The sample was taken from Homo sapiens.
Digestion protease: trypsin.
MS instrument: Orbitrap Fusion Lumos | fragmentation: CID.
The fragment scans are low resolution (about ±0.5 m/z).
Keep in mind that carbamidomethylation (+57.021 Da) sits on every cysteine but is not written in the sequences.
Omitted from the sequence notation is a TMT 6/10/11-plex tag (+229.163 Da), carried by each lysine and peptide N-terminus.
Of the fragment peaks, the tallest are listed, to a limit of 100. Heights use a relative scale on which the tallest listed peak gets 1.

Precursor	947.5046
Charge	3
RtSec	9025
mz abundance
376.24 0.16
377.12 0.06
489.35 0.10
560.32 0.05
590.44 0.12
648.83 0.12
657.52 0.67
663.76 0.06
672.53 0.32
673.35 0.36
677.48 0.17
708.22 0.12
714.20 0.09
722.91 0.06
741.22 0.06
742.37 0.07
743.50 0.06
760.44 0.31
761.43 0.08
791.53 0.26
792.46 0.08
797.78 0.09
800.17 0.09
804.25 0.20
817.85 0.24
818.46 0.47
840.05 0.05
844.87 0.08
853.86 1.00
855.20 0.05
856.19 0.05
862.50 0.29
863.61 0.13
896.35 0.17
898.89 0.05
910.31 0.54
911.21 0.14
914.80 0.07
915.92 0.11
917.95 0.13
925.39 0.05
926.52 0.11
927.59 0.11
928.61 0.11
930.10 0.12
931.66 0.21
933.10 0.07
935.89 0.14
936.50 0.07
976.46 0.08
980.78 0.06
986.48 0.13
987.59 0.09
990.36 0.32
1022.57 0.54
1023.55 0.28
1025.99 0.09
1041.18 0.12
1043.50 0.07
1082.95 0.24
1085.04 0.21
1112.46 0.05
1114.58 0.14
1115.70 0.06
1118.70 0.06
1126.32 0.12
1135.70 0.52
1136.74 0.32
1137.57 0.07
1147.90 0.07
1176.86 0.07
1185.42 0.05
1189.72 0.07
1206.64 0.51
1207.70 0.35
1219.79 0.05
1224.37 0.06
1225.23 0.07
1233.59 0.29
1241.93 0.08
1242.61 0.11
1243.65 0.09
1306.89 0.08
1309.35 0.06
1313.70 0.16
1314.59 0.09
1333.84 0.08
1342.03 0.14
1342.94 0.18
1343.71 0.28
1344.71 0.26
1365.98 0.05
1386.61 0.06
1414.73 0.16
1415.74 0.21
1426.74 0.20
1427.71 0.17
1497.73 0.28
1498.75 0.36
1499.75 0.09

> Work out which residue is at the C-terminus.
Lysine (K)

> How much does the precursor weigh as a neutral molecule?
That works out to 2839.492 Da: (m/z − 1.00728) × 3.

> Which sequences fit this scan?
ENSISPEGAQAIAHALCANSTLK (confidence 99%)

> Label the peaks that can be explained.
376.24: y1 | 377.12: y1 13C | 489.35: y2 | 560.32: b3 | 590.44: y3 | 657.52: b11^2 | 672.53: y10^2 | 673.35: b4 | 677.48: y4 | 708.22: y11^2 | 714.20: b12^2 | 742.37: b5-H2O | 760.44: b5 | 761.43: b5 13C | 791.53: y5 | 792.46: y5 13C | 800.17: y13^2 | 817.85: b14^2 | 853.86: b15^2 | 862.50: y6 | 863.61: y6 13C | 910.31: b16^2 | 986.48: b7 | 987.59: b7 13C | 990.36: b17^2 | 1022.57: y7 | 1023.55: y7 13C | 1025.99: b18^2 | 1041.18: y18^2 | 1043.50: b8 | 1085.04: y19^2 | 1114.58: b9 | 1115.70: b9 13C | 1126.32: b20^2 | 1135.70: y8 | 1136.74: y8 13C | 1189.72: y9-NH3 | 1206.64: y9 | 1207.70: y9 13C | 1241.93: y22^2 | 1242.61: b10 | 1243.65: b10 13C | 1313.70: b11 | 1314.59: b11 13C | 1343.71: y10 | 1344.71: y10 13C | 1414.73: y11 | 1426.74: b12 | 1427.71: b12 13C | 1497.73: b13

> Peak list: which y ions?
y1, y2, y3, y4, y5, y6, y7, y8, y9, y10, y11, y13, y18, y19 and y22.

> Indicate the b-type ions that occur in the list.
b3, b4, b5, b7, b8, b9, b10, b11, b12, b13, b14, b15, b16, b17, b18 and b20.